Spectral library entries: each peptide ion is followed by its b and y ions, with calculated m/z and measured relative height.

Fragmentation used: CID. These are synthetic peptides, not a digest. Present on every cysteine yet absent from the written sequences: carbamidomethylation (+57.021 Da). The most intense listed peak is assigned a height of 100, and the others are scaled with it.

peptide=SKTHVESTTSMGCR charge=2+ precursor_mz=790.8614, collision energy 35
317.182 ... 2 [b3], 335.150 ... 2 [y2], 385.196 ... 1 [b7^2], 392.171 ... 11 [y3],
450.189 ... 3 [y8^2], 454.241 ... 11 [b4], 486.243 ... 1 [b9^2], 514.710 ... 1 [y9^2],
523.212 ... 10 [y4], 553.309 ... 26 [b5], 564.245 ... 1 [y10^2], 595.280 ... 1 [b11^2],
610.244 ... 15 [y5], 623.790 ... 4 [b12^2], 632.774 ... 42 [y11^2], 682.352 ... 21 [b6],
683.298 ... 46 [y12^2], 703.806 ... 1 [b13^2], 711.291 ... 17 [y6], 747.345 ... 5 [y13^2],
769.384 ... 25 [b7], 812.339 ... 14 [y7], 870.432 ... 5 [b8], 899.371 ... 47 [y8],
971.479 ... 5 [b9], 1028.414 ... 100 [y9], 1058.511 ... 3 [b10], 1127.482 ... 56 [y10],
1189.552 ... 4 [b11], 1246.573 ... 1 [b12], 1264.541 ... 16 [y11], 1365.589 ... 8 [y12],
1406.604 ... 5 [b13]

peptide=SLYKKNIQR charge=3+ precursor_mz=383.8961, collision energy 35
175.119 ... 1 [y1], 201.123 ... 6 [b2], 208.634 ... 1 [y3^2], 265.656 ... 1 [y4^2],
303.178 ... 3 [y2], 310.692 ... 1 [b5^2], 329.703 ... 1 [y5^2], 364.187 ... 1 [b3],
367.713 ... 1 [b6^2], 393.751 ... 4 [y6^2], 416.262 ... 2 [y3], 424.255 ... 1 [b7^2],
475.283 ... 100 [y7^2], 488.285 ... 1 [b8^2], 492.282 ... 1 [b4], 530.305 ... 2 [y4],
531.825 ... 3 [y8^2], 620.377 ... 1 [b5], 658.399 ... 4 [y5], 734.420 ... 1 [b6],
786.494 ... 1 [y6]

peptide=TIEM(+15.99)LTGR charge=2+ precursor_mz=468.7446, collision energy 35
175.119 ... 1 [y1], 215.139 ... 25 [b2], 232.140 ... 14 [y2], 297.157 ... 1 [y5^2],
333.188 ... 16 [y3], 344.182 ... 7 [b3], 361.679 ... 31 [y6^2], 418.221 ... 3 [y7^2],
446.272 ... 8 [y4], 491.217 ... 4 [b4], 593.308 ... 13 [y5], 604.301 ... 6 [b5],
705.349 ... 8 [b6], 722.350 ... 100 [y6], 762.370 ... 1 [b7], 835.434 ... 1 [y7]

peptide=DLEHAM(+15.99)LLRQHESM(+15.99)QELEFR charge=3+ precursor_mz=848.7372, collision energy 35
322.187 ... 46 [y2], 357.150 ... 1 [b6^2], 358.161 ... 4 [b3], 411.211 ... 3 [y6^2],
451.230 ... 7 [y3], 470.234 ... 5 [b8^2], 495.220 ... 20 [b4], 528.245 ... 2 [y8^2],
548.284 ... 9 [b9^2], 564.314 ... 25 [y4], 566.257 ... 26 [b5], 592.766 ... 6 [y9^2],
612.314 ... 22 [b10^2], 661.296 ... 29 [y10^2], 680.843 ... 16 [b11^2], 693.357 ... 12 [y5],
713.292 ... 23 [b6], 725.325 ... 9 [y11^2], 745.364 ... 59 [b12^2], 788.880 ... 22 [b13^2],
803.376 ... 39 [y12^2], 821.415 ... 89 [y6], 826.376 ... 40 [b7], 862.398 ... 11 [b14^2],
939.460 ... 24 [b8], 968.451 ... 17 [y7], 1047.491 ... 15 [b17^2], 1055.483 ... 38 [y8],
1094.025 ... 35 [y17^2], 1095.562 ... 16 [b9], 1112.012 ... 100 [b18^2], 1158.547 ... 19 [y18^2],
1184.525 ... 17 [y9], 1185.546 ... 39 [b19^2], 1215.089 ... 1 [y19^2], 1223.620 ... 20 [b10],
1321.584 ... 9 [y10], 1449.643 ... 2 [y11], 1489.722 ... 3 [b12], 1576.754 ... 1 [b13]

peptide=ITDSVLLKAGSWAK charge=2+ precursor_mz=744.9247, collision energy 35
215.139 ... 1 [b2], 218.150 ... 3 [y2], 330.166 ... 4 [b3], 374.211 ... 2 [y7^2],
404.229 ... 7 [y3], 417.198 ... 7 [b4], 430.753 ... 2 [y8^2], 471.287 ... 5 [b9^2],
487.295 ... 6 [y9^2], 491.261 ... 10 [y4], 516.266 ... 15 [b5], 536.829 ... 3 [y10^2],
543.314 ... 1 [b11^2], 548.283 ... 34 [y5], 580.345 ... 43 [y11^2], 619.320 ... 86 [y6],
629.350 ... 27 [b6], 636.353 ... 1 [b12^2], 637.859 ... 45 [y12^2], 671.872 ... 5 [b13^2],
688.383 ... 37 [y13^2], 747.415 ... 3 [y7], 860.499 ... 71 [y8], 870.529 ... 5 [b8],
941.567 ... 22 [b9], 973.583 ... 100 [y9], 998.588 ... 8 [b10], 1072.651 ... 14 [y10],
1085.620 ... 4 [b11], 1159.683 ... 8 [y11], 1271.699 ... 4 [b12], 1274.710 ... 11 [y12],
1342.737 ... 11 [b13], 1375.758 ... 1 [y13]

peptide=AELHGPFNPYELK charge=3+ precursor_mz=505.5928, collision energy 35
147.113 ... 1 [y1], 195.123 ... 1 [y3^2], 201.087 ... 4 [b2], 226.119 ... 1 [b4^2],
254.629 ... 1 [b5^2], 260.197 ... 10 [y2], 276.655 ... 1 [y4^2], 303.156 ... 1 [b6^2],
314.171 ... 1 [b3], 325.181 ... 57 [y5^2], 376.690 ... 5 [b7^2], 382.203 ... 12 [y6^2],
389.239 ... 5 [y3], 433.711 ... 35 [b8^2], 451.230 ... 3 [b4], 455.737 ... 1 [y7^2],
482.238 ... 2 [b9^2], 508.251 ... 1 [b5], 532.774 ... 2 [y9^2], 552.303 ... 10 [y4],
563.769 ... 1 [b10^2], 601.304 ... 2 [y10^2], 605.304 ... 1 [b6], 628.291 ... 9 [b11^2],
649.356 ... 100 [y5], 657.846 ... 30 [y11^2], 684.833 ... 2 [b12^2], 722.367 ... 4 [y12^2],
752.373 ... 12 [b7], 763.398 ... 8 [y6], 866.416 ... 18 [b8], 910.467 ... 1 [y7],
1007.520 ... 1 [y8], 1064.541 ... 1 [y9], 1126.532 ... 1 [b10], 1255.574 ... 1 [b11]

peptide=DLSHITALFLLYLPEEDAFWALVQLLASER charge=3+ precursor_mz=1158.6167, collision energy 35
334.174 ... 1 [b6^2], 369.693 ... 2 [b7^2], 391.194 ... 47 [y3], 426.235 ... 3 [b8^2],
453.209 ... 4 [b4], 458.267 ... 3 [y8^2], 462.231 ... 100 [y4], 499.769 ... 2 [b9^2],
550.327 ... 2 [y10^2], 556.311 ... 8 [b10^2], 566.293 ... 6 [b5], 575.315 ... 43 [y5],
612.853 ... 8 [b11^2], 643.367 ... 6 [y11^2], 667.341 ... 5 [b6], 688.399 ... 42 [y6],
694.385 ... 25 [b12^2], 738.378 ... 8 [b7], 750.927 ... 9 [b13^2], 752.420 ... 6 [y13^2],
799.453 ... 22 [b14^2], 816.457 ... 80 [y7], 851.462 ... 15 [b8], 874.454 ... 6 [y15^2],
915.526 ... 78 [y8], 928.496 ... 10 [b16^2], 938.976 ... 15 [y16^2], 987.502 ... 14 [y17^2],
998.531 ... 30 [b9], 1021.528 ... 16 [b18^2], 1028.610 ... 59 [y9], 1095.062 ... 18 [b19^2],
1099.647 ... 57 [y10], 1111.615 ... 49 [b10], 1125.576 ... 7 [y19^2], 1223.620 ... 8 [b21^2],
1224.699 ... 76 [b11], 1238.660 ... 7 [y21^2], 1285.726 ... 16 [y11], 1312.194 ... 6 [y22^2],
1329.696 ... 7 [b23^2], 1368.736 ... 6 [y23^2], 1387.762 ... 74 [b12], 1393.726 ... 14 [b24^2],
1432.795 ... 14 [y12], 1454.778 ... 9 [y25^2], 1500.846 ... 73 [b13], 1503.832 ... 30 [y13],
1506.810 ... 7 [b26^2], 1579.850 ... 3 [y27^2], 1585.844 ... 7 [b28^2], 1597.899 ... 7 [b14],
1618.859 ... 13 [y14], 1679.908 ... 5 [y29^2], 1726.941 ... 3 [b15], 1747.901 ... 7 [y15],
1855.984 ... 1 [b16], 1876.944 ... 1 [y16], 1971.011 ... 3 [b17], 1973.997 ... 2 [y17]

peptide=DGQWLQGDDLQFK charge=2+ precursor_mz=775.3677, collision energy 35
294.181 ... 10 [y2], 301.114 ... 10 [b3], 383.193 ... 1 [y6^2], 422.240 ... 7 [y3],
475.733 ... 1 [y8^2], 487.194 ... 22 [b4], 532.275 ... 1 [y9^2], 535.324 ... 8 [y4],
600.278 ... 42 [b5], 625.314 ... 9 [y10^2], 650.351 ... 15 [y5], 689.344 ... 13 [y11^2],
717.854 ... 8 [y12^2], 728.336 ... 34 [b6], 765.378 ... 19 [y6], 785.358 ... 2 [b7],
822.399 ... 100 [y7], 900.385 ... 5 [b8], 950.458 ... 76 [y8], 1015.412 ... 5 [b9],
1063.542 ... 52 [y9], 1128.496 ... 7 [b10], 1249.621 ... 23 [y10], 1256.554 ... 14 [b11],
1377.680 ... 1 [y11], 1403.623 ... 7 [b12]

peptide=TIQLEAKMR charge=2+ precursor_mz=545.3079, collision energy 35
175.119 ... 6 [y1], 215.139 ... 21 [b2], 253.149 ... 2 [y4^2], 306.159 ... 18 [y2],
317.671 ... 1 [y5^2], 343.198 ... 27 [b3], 374.213 ... 1 [y6^2], 434.254 ... 15 [y3],
438.242 ... 100 [y7^2], 456.282 ... 10 [b4], 458.252 ... 3 [b8^2], 494.784 ... 18 [y8^2],
505.292 ... 46 [y4], 585.324 ... 7 [b5], 634.334 ... 58 [y5], 656.361 ... 5 [b6],
747.418 ... 81 [y6], 784.456 ... 3 [b7], 875.477 ... 92 [y7], 915.497 ... 8 [b8],
988.561 ... 1 [y8]

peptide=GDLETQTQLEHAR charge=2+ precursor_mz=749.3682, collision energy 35
246.156 ... 8 [y2], 286.140 ... 4 [b3], 377.204 ... 1 [y6^2], 383.215 ... 33 [y3],
415.182 ... 5 [b4], 427.728 ... 1 [y7^2], 491.757 ... 1 [y8^2], 512.258 ... 43 [y4],
516.230 ... 9 [b5], 542.281 ... 37 [y9^2], 606.802 ... 21 [y10^2], 625.342 ... 36 [y5],
644.289 ... 6 [b6], 662.312 ... 1 [b12^2], 663.344 ... 100 [y11^2], 720.857 ... 3 [y12^2],
753.400 ... 5 [y6], 854.448 ... 64 [y7], 873.395 ... 4 [b8], 982.506 ... 33 [y8],
986.479 ... 9 [b9], 1083.554 ... 42 [y9], 1115.521 ... 9 [b10], 1212.597 ... 6 [y10],
1252.580 ... 12 [b11], 1323.618 ... 11 [b12], 1325.681 ... 1 [y11]